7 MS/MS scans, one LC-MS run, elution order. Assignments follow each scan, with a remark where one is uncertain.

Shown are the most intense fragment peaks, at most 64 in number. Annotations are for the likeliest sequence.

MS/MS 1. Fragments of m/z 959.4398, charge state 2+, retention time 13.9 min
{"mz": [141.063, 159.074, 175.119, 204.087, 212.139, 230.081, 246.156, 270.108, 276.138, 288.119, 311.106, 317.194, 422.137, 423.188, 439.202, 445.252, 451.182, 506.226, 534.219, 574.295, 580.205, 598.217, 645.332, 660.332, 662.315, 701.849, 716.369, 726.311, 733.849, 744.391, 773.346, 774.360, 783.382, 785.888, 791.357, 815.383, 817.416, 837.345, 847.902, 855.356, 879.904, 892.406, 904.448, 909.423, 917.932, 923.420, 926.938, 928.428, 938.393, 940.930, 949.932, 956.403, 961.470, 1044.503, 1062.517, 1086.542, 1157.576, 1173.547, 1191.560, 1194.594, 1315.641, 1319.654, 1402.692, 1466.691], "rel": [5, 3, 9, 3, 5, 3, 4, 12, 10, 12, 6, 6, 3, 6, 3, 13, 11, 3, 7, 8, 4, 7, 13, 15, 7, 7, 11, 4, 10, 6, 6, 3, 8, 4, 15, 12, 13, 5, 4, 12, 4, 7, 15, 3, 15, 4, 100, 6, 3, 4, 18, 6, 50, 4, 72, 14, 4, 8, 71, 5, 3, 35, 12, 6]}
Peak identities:
- y1, 175.119
- y2, 246.156
- y3, 317.194
- y4, 445.252
- y5, 574.295
- y6, 645.332
- y7, 716.369
- y8, 817.416
- y9, 904.448
- y10, 961.470
- y11, 1062.517
- y12, 1191.560
- y13, 1319.654
- y13(2+), 660.332
- y14, 1466.691
- y14(2+), 733.849
- y15(2+), 815.383
- y16(2+), 879.904
- y17(2+), 923.420
- b2, 159.074
- b3, 288.119
- b4, 451.182
- b5, 598.217
- b6, 726.311
- b7, 855.356
- b8, 956.403
- y11-H2O, 1044.503
- y12-H2O, 1173.547
- y14-CH4SO, 1402.692
- y14-CH4SO(2+), 701.849
- y15-CH4SO(2+), 783.382
- y16-CH4SO(2+), 847.902
- b2-H2O, 141.063
- b3-H2O, 270.108
- b5-CH4SO, 534.219
- b5-H2O, 580.205
- b6-CH4SO, 662.315
- b7-CH4SO, 791.357
- b7-H2O, 837.345
- b8-CH4SO, 892.406
- b8-H2O, 938.393
- a4, 423.188
- parent-CH4SO(2+), 926.938
- parent-H2O(2+), 949.932
- internal M(+15.99)K, 276.138
- internal YM(+15.99), 311.106
- internal YM(+15.99)K, 439.202
- internal M(+15.99)KET, 506.226
Top hit: ASEYM(+15.99)KETGSTAAEQAAR isolated at M+1 (confidence 99%)

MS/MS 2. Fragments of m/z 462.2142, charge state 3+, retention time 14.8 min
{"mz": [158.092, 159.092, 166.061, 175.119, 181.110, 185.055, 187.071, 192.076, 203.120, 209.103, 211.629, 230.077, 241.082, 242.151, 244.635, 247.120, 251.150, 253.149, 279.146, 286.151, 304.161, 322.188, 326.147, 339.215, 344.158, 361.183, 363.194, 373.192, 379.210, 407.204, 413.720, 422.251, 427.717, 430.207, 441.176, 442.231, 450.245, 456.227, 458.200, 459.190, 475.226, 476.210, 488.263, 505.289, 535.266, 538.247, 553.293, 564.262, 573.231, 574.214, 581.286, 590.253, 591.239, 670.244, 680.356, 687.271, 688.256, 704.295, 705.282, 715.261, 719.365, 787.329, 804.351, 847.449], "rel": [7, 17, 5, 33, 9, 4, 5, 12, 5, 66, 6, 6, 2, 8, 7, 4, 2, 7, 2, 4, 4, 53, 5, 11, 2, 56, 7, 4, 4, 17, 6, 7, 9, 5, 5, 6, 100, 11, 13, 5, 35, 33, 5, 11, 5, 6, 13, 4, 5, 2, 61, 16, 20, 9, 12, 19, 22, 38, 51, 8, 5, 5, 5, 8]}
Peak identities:
- y1, 175.119
- y2, 304.161
- y3, 361.183
- y4, 476.210
- y5, 591.239
- y6, 705.282
- y7, 804.351
- b2, 209.103
- b3, 322.188
- b4, 450.245
- b5, 581.286
- b6, 680.356
- y1-NH3, 158.092
- y2-H2O, 286.151
- y3-NH3, 344.158
- y4-H2O, 458.200
- y5-H2O, 573.231
- y5-NH3, 574.214
- y6-H2O, 687.271
- y6-NH3, 688.256
- y7-NH3, 787.329
- b5-NH3, 564.262
- a2, 181.110
- a4, 422.251
- a5, 553.293
- internal GE, 187.071
- internal ND, 230.077
- internal IQ, 242.151
- internal HI, 251.150
- internal IQM, 373.192
- internal HIQ, 379.210
Top hit: AHIQMVNDN(+0.98)GER (confidence 95%)

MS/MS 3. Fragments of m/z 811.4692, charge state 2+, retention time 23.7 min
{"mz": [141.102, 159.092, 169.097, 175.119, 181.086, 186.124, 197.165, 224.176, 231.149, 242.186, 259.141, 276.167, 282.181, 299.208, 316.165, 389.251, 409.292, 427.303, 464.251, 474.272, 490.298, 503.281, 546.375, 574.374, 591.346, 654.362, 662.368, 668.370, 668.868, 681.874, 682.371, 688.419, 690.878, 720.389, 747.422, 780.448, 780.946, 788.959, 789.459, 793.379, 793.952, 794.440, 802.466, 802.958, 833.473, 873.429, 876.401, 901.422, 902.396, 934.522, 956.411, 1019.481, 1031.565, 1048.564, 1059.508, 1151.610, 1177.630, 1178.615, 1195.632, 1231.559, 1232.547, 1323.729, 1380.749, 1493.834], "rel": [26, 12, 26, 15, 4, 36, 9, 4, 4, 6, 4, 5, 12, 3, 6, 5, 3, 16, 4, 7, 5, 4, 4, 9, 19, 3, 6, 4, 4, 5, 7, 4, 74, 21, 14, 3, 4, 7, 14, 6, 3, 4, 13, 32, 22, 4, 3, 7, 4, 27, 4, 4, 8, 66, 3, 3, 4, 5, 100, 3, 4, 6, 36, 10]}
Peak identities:
- y1, 175.119
- y2, 276.167
- y3, 389.251
- y4, 490.298
- y5, 591.346
- y6, 720.389
- y7, 833.473
- y8, 934.522
- y9, 1048.564
- y10, 1195.632
- y11, 1323.729
- y11(2+), 662.368
- b1, 186.124
- b2, 299.208
- b3, 427.303
- b4, 574.374
- b5, 688.419
- b6, 789.459
- y2-NH3, 259.141
- y10-H2O, 1177.630
- y10-NH3, 1178.615
- b2-NH3, 282.181
- b3-H2O, 409.292
- a4, 546.375
- parent-H2O(2+), 802.466
- parent-NH3(2+), 802.958
- internal IK, 242.186
Top hit: (+57.02)-KIKFNTLETTLTR (confidence 45%); KIK(+57.02)FNTLETTLTR (confidence 25%); K(+57.02)IKFNTLETTLTR (confidence 5%)

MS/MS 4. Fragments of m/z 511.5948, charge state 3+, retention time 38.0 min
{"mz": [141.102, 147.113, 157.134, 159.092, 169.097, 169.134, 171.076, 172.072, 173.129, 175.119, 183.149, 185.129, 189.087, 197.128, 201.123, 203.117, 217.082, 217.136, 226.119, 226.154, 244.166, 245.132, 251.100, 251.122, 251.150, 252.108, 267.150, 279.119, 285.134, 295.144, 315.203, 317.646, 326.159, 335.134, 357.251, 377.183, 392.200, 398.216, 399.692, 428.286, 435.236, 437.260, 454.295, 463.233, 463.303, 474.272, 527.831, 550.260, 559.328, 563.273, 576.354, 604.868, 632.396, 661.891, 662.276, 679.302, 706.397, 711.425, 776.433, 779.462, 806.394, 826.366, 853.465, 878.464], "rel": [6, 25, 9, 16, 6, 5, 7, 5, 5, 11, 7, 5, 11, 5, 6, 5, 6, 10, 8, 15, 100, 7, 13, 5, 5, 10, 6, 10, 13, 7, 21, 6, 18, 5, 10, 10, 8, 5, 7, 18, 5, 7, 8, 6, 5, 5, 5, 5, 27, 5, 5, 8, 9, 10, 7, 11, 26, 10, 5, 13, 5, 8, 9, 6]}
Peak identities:
- y1, 147.113
- y2, 244.166
- y3, 315.203
- y4, 428.286
- y5, 559.328
- y6, 706.397
- y7, 853.465
- b2, 217.082
- b6, 679.302
- b7, 826.366
- y2-H2O, 226.154
- b6-NH3, 662.276
- a2, 189.087
- internal AP-CO, 141.102
- internal LA-CO, 157.134
- internal AP, 169.097
- internal NG, 172.072
- internal LA, 185.129
- internal ML-CO, 217.136
- internal ML, 245.132
- internal FF-CO, 267.150
- internal FF, 295.144
- internal NGY, 335.134
- internal FML, 392.200
- internal KNGY, 463.233
Top hit: TDKNGYFFMLAPK isolated at M+1 (confidence 99%)

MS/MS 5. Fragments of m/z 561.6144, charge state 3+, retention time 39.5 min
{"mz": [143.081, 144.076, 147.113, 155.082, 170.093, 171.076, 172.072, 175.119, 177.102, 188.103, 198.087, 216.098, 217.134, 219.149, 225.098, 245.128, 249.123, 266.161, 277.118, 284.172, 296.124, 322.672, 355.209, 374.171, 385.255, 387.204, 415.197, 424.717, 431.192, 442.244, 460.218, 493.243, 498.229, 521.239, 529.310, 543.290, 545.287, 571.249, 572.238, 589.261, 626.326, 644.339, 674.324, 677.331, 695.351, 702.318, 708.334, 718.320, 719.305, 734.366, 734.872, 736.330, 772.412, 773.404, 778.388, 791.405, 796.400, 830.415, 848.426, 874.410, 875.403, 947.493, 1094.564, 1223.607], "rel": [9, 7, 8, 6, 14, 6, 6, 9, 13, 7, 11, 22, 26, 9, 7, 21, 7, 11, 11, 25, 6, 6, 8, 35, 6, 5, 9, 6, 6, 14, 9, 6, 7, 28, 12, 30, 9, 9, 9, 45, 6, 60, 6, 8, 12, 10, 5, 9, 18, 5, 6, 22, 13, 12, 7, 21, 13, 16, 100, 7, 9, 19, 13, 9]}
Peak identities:
- y1, 147.113
- y2, 284.172
- y3, 355.209
- y4, 442.244
- y5, 543.290
- y6, 644.339
- y6(2+), 322.672
- y7, 791.405
- y8, 848.426
- y8(2+), 424.717
- y9, 947.493
- y10, 1094.564
- y11, 1223.607
- y13(2+), 734.366
- b2, 216.098
- b4, 460.218
- b5, 589.261
- b6, 736.330
- y2-H2O, 266.161
- y6-H2O, 626.326
- y7-H2O(2+), 387.204
- y8-H2O, 830.415
- y12-NH3(2+), 677.331
- b2-H2O, 198.087
- b5-H2O, 571.249
- b6-H2O, 718.320
- b8-H2O, 874.410
- a2, 188.103
- a6, 708.334
- internal GP, 155.082
- internal PF-CO, 217.134
- internal PF, 245.128
- internal FT, 249.123
- internal FE, 277.118
- internal PFE, 374.171
- internal GPFE, 431.192
- internal PFEF, 521.239
- y13(2+) iso1, 734.872
Top hit: (+57.02)-TGPFEFVGFTTSAHK (confidence 75%)

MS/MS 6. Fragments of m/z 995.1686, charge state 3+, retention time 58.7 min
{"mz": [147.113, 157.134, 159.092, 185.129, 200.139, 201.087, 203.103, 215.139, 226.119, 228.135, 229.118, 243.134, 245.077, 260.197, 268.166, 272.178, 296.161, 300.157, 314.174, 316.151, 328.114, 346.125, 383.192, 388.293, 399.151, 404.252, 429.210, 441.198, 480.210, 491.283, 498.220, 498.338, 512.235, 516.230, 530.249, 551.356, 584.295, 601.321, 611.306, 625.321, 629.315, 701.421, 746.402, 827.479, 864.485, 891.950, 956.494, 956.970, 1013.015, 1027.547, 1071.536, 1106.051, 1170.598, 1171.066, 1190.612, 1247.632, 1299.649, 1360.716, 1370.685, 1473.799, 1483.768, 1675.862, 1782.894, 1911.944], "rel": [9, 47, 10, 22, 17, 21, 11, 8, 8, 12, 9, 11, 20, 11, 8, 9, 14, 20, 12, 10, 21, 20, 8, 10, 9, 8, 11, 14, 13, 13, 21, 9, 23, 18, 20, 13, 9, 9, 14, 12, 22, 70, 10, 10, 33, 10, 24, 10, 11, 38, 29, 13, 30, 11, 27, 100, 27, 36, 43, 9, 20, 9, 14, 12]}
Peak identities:
- y1, 147.113
- y2, 260.197
- y3, 388.293
- y4, 551.356
- y9, 1170.598
- y10, 1299.649
- y11, 1370.685
- y12, 1483.768
- y15, 1782.894
- y15(2+), 891.950
- y17(2+), 1013.015
- y18(2+), 1106.051
- b2, 185.129
- b3, 300.157
- b5, 530.249
- b9, 1071.536
- b17, 1911.944
- b5-H2O, 512.235
- b6-H2O, 625.321
- a2, 157.134
- internal LAE-H2O, 296.161
- internal LAE, 314.174
- internal DET-H2O, 328.114
- internal DET, 346.125
- immonium W, 159.092
Top hit: AIDETIEWIEGNQLAEVDEFEYKLK isolated at M+1 (confidence 99%)

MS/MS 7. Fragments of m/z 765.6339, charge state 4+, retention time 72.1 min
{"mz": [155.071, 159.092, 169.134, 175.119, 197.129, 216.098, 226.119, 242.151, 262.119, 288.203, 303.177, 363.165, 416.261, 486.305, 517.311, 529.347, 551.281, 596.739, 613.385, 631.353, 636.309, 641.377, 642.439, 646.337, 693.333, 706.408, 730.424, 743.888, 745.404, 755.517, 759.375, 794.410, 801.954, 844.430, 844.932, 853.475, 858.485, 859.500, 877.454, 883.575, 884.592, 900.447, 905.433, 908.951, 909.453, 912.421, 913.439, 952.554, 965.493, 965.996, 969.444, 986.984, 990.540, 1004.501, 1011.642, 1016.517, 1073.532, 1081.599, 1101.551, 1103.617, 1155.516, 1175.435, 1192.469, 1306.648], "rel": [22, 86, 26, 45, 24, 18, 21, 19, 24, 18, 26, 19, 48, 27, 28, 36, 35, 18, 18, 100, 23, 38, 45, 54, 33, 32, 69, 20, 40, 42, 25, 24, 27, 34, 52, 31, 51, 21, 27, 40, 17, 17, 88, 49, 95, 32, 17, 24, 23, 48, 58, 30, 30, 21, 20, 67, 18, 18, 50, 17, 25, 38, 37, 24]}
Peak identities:
- y1, 175.119
- y3, 303.177
- y4, 416.261
- y5, 517.311
- y6, 631.353
- y7, 730.424
- y8, 858.485
- b6, 693.333
- b8, 969.444
- b9, 1155.516
- y19-H2O(2+), 1101.551
- internal AIG, 242.151
- immonium W, 159.092
Top hit: (+57.02)-HAIGEQFEWIEFKTNENAQVNTLAGR (confidence 25%); H(+57.02)AIGEQFEWIEFKTNENAQVNTLAGR (confidence 10%)

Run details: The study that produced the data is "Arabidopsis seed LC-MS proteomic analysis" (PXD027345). Source species: Arabidopsis thaliana. Sample conditions: strain: Columbia-0; material: germinating seeds; genotype: wild type; extract: total protein, chloroform/methanol precipitation, tryptic digest. Enzyme: trypsin. Spectra were recorded on Q Exactive HF using HCD fragmentation.